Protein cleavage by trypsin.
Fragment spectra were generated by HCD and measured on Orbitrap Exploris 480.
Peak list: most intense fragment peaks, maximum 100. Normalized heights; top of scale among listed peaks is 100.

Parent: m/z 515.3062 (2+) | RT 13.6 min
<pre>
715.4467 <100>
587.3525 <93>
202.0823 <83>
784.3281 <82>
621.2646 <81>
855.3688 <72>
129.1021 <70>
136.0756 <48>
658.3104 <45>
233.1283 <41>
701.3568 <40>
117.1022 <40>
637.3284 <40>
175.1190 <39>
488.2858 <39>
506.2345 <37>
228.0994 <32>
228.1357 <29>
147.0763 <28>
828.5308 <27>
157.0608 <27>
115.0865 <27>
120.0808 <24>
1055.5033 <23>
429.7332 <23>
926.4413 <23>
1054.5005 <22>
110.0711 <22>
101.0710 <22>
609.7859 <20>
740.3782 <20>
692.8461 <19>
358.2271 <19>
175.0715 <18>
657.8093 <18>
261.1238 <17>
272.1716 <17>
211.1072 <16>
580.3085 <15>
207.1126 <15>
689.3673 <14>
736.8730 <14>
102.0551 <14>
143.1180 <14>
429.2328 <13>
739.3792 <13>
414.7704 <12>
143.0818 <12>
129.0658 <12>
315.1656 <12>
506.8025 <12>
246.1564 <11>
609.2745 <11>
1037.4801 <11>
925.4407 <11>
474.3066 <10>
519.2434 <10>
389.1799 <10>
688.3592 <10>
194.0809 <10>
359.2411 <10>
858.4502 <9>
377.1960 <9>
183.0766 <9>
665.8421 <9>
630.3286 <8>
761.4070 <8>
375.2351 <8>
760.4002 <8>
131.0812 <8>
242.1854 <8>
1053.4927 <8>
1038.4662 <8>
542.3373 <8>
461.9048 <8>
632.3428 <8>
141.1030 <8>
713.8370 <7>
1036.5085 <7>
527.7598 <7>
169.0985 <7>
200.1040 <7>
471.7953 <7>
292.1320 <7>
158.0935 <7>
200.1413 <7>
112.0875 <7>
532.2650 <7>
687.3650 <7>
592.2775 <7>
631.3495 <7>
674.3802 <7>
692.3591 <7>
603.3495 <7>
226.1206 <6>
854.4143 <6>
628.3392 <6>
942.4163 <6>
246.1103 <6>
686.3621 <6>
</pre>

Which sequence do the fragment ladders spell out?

For precursor m/z 515.3062 and charge 2+: neutral mass 1028.598 Da.

y ladder, starting at 19.018 for water plus a proton, read from the C-terminus:
y1 175.1190: +156.1012 = R
y2 246.1564: +71.0374 = A
y3 359.2411: +113.0847 = L/I
y4 488.2858: +129.0447 = E
y5 587.3525: +99.0667 = V
y6 715.4467: +128.0942 = K
y7 828.5308: +113.0841 = L/I
Intact peptide (MH+) less the final y ion: 201.07 = a mass that would fit N + S

Series: b; read from: N-terminus; start: a proton (1.007):
b2 202.0823: +201.0750 = a mass that would fit N + S
b3 315.1656: +113.0833 = L/I

That gives {201.0750}LKVELAR; these steps do not settle the rest. L stands for leucine or isoleucine, which have the same mass.

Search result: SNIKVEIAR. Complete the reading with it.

- SN: calculated 201.075, observed 201.0750
Whole peptide: calculated 1028.598 Da, measured 1028.598.

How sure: 0.99
Identified fragments: 175.1190 [y1], 246.1564 [y2], 359.2411 [y3], 488.2858 [y4], 587.3525 [y5], 715.4467 [y6], 358.2271 [y6++], 828.5308 [y7], 414.7704 [y7++], 471.7953 [y8++], 202.0823 [b2], 315.1656 [b3], 158.0935 [y1-NH3], 102.0551 [imm E], 112.0875 [imm R-NH3]